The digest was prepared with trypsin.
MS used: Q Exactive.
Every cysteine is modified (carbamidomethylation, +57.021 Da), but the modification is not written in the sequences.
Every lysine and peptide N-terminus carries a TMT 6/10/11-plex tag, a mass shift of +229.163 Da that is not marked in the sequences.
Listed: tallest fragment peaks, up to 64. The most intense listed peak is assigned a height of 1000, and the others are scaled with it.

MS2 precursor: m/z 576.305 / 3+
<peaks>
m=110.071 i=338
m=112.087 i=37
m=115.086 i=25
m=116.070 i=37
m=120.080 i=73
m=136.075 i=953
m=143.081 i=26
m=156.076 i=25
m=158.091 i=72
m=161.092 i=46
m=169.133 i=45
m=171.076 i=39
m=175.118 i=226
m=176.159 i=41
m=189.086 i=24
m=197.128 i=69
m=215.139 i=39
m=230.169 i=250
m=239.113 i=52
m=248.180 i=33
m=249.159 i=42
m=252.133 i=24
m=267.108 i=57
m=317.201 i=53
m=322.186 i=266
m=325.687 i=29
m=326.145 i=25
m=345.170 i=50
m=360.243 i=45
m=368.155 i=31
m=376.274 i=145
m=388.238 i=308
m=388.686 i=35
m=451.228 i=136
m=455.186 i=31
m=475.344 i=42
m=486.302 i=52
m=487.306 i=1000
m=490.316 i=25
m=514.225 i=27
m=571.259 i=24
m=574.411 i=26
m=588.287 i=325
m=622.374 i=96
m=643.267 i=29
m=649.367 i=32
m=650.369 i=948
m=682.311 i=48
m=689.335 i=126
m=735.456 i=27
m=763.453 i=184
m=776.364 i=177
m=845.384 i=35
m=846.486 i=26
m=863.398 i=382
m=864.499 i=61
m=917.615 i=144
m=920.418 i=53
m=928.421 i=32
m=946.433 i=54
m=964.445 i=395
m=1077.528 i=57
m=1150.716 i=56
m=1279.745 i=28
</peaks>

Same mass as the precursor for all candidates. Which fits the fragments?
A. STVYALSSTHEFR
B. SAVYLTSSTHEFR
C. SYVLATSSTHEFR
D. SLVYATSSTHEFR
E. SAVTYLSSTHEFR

The answer is B. Counting the matched b and y ions gives 11 for A, 17 for B, 13 for C, 13 for D and 13 for E.

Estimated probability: 99%
Ions assigned: Imm-H at 110.071, Imm-R-NH3 at 112.087, Imm-F at 120.080, Imm-Y at 136.075, y1-NH3 at 158.091, TS-CO internal at 161.092, TS-H2O internal at 171.076, y1 at 175.118, TS internal at 189.086, LT-H2O internal at 197.128, LT internal at 215.139, intact tag at 230.169, TH internal at 239.113, HE internal at 267.108, b1 at 317.201, y2 at 322.186, STH internal at 326.145, y5^2+ at 345.170, a2 at 360.243, THE internal at 368.155, b2 at 388.238, y6^2+ at 388.686, y3 at 451.228, STHE internal at 455.186, b3 at 487.306, y4-NH3 at 571.259, y4 at 588.287, a4 at 622.374, b4 at 650.369, y5 at 689.335, a5 at 735.456, b5 at 763.453, y6 at 776.364, y7-H2O at 845.384, b6-H2O at 846.486, y7 at 863.398, b6 at 864.499, y8-H2O at 946.433, y8 at 964.445, y9 at 1077.528